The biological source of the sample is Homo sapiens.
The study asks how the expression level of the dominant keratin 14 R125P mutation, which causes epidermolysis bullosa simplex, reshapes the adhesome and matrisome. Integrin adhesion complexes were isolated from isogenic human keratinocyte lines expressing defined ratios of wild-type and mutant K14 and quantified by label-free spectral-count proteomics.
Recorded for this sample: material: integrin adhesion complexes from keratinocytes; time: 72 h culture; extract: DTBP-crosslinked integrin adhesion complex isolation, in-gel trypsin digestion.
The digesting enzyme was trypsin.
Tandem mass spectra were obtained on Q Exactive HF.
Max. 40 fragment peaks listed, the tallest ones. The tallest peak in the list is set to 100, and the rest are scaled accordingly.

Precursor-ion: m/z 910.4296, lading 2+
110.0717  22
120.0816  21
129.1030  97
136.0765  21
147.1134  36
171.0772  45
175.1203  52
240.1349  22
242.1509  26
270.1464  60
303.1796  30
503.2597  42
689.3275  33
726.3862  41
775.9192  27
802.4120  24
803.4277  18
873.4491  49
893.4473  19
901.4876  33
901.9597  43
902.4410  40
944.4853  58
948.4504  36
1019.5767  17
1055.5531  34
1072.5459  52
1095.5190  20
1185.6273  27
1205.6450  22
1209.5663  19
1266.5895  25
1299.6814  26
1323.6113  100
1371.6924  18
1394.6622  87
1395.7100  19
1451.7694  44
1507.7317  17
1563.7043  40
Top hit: no peptide assigned
Observed mass: 1818.845 Da